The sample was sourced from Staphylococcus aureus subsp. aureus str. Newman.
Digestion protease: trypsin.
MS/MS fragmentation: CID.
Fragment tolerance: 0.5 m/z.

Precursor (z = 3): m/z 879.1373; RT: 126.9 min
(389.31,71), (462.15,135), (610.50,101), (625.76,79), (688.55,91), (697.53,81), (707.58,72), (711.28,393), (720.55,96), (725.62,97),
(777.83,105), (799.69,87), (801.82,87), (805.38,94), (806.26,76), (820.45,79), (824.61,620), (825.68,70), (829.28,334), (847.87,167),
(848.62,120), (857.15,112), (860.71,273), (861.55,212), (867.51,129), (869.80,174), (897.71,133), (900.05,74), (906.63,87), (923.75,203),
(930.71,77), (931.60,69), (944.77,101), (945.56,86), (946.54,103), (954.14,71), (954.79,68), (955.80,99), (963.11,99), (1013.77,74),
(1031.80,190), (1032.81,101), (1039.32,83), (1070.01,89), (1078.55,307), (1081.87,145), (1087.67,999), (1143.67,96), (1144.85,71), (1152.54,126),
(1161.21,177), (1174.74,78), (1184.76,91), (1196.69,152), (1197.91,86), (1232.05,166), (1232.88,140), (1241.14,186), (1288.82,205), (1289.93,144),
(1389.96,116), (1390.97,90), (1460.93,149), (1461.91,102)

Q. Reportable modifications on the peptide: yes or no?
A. Yes, the peptide is modified: a heavy SILAC label on K8 and a heavy SILAC label on K23.

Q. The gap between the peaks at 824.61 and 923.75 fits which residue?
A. Gap 99.14: valine (V), residue mass 99.07.

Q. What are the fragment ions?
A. y19^2 (1087.67); y7 (824.61); y6 (711.28); y8 (923.75); b22^2 (1241.14); y20^2 (1161.21); y11 (1196.69); y10 (1081.87); b4 (462.15); b16-18^2 (897.71); b15^2 (857.15); b13^2 (777.83); y5 (610.50); b17^2 (963.11); y19^3 (725.62); b21^2 (1184.76); b16^2 or y8-17 (906.63); y18^2 (1039.32); y16-18^2 (900.05); b18^2 (1013.77); b17-18^2 (954.14); y7+i (825.68)

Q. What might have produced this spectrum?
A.
* GEQFPIFK[Label:13C(6)15N(2)]LENQDGTVITNDILK[Label:13C(6)15N(2)] [99%]

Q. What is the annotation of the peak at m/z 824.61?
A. m/z 824.61 is assigned as y7, that is, the last 7 residues (ITNDILK), charge 1+.

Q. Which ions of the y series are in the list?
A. y5, y6, y7, y8, y10, y11, y18, y19 and y20.

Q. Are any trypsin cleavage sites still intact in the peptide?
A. No.